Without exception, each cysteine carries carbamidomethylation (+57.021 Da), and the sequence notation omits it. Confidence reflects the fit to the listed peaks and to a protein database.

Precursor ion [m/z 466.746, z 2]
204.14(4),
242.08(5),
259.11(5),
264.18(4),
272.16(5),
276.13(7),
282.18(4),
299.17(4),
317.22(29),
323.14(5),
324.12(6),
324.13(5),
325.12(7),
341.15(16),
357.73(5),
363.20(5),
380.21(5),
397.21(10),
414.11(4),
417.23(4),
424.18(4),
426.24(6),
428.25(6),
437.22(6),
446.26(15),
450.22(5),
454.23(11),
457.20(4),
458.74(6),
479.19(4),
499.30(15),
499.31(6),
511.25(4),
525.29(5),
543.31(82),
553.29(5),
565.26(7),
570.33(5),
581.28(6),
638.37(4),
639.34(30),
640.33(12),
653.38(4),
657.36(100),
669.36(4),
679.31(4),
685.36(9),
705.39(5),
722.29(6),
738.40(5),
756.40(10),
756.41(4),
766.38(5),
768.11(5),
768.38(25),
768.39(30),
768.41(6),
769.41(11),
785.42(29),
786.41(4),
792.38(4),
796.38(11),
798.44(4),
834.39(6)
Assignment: FQNPELGK
Confidence: high, 99%
Monoisotopic mass: 931.4763 Da
Intensity explained: 61%
Backbone bonds with an ion: 6 of 7
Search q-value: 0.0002
Observed mass: 931.477 Da
Peak labels:
204.14(4) "y2",
242.08(5) "unassigned",
259.11(5) "b2-17",
264.18(4) "unassigned",
272.16(5) "y5^2",
276.13(7) "b2",
282.18(4) "unassigned",
299.17(4) "unassigned",
317.22(29) "y3",
323.14(5) "unassigned",
324.12(6) "unassigned",
324.13(5) "unassigned",
325.12(7) "unassigned",
341.15(16) "int NPE",
357.73(5) "unassigned",
363.20(5) "unassigned",
380.21(5) "unassigned",
397.21(10) "int PELG",
414.11(4) "unassigned",
417.23(4) "unassigned",
424.18(4) "unassigned",
426.24(6) "unassigned",
428.25(6) "y4-18",
437.22(6) "unassigned",
446.26(15) "y4",
450.22(5) "unassigned",
454.23(11) "int NPEL",
457.20(4) "unassigned",
458.74(6) "unassigned",
479.19(4) "unassigned",
499.30(15) "unassigned",
499.31(6) "unassigned",
511.25(4) "unassigned",
525.29(5) "unassigned",
543.31(82) "y5",
553.29(5) "unassigned",
565.26(7) "unassigned",
570.33(5) "unassigned",
581.28(6) "unassigned",
638.37(4) "unassigned",
639.34(30) "y6-18",
640.33(12) "y6-17",
653.38(4) "unassigned",
657.36(100) "y6",
669.36(4) "unassigned",
679.31(4) "unassigned",
685.36(9) "unassigned",
705.39(5) "unassigned",
722.29(6) "unassigned",
738.40(5) "unassigned",
756.40(10) "unassigned",
756.41(4) "unassigned",
766.38(5) "unassigned",
768.11(5) "unassigned",
768.38(25) "b7-18",
768.39(30) "y7-17",
768.41(6) "unassigned",
769.41(11) "unassigned",
785.42(29) "y7",
786.41(4) "unassigned",
792.38(4) "unassigned",
796.38(11) "unassigned",
798.44(4) "unassigned",
834.39(6) "unassigned"

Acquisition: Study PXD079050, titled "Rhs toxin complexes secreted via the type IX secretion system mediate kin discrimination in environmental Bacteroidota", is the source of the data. The sample is from Chryseobacterium nematophagum. Sample conditions: material: culture supernatant (secreted proteins); genotype: wild type; time: overnight culture; extract: TCA precipitation. Protease for the digest: trypsin. Instrument | timsTOF HT.